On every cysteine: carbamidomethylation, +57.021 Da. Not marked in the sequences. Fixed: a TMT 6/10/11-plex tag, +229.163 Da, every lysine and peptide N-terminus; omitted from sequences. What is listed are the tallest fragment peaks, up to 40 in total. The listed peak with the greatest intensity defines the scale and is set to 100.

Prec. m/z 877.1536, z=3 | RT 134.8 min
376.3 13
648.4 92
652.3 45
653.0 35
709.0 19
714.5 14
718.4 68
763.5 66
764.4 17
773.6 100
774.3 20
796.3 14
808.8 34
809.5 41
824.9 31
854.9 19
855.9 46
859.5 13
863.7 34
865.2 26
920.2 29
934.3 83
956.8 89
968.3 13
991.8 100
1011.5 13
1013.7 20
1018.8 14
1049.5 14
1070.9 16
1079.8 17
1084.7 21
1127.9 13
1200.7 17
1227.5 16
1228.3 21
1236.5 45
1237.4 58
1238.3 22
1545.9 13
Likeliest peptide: LEMDLKDLEAHIDSANK
Estimated probability: 99%
Elemental formula: C106[13C]12H196N25[15N]3O36S | Error: -0.4 ppm | Matched intensity: 61% | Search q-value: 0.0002 | Source protein: Myosin-9 (MYH9, P35579)
Assignments:
y1+: 376.3
y4+: 648.4
b7++: 652.3
b8++: 709.0
b4+: 718.4
y5+: 763.5
y5+ 13C: 764.4
b9++: 773.6
b10++: 808.8
y6-NH3+: 859.5
b12++: 934.3
y13++: 956.8
b13++: 991.8
y7+: 1013.7
b15++ or y15-H2O++: 1070.9
y15++: 1079.8
y8+: 1084.7
b16++: 1127.9
b9+: 1545.9

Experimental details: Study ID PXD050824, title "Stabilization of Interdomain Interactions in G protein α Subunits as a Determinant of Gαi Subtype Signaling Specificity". Taxon: Homo sapiens. Proteins were cut into peptides with trypsin. Tandem mass spectra were obtained on Orbitrap Fusion by means of CID fragmentation. Low-resolution MS/MS; allow 0.5 m/z on fragment masses.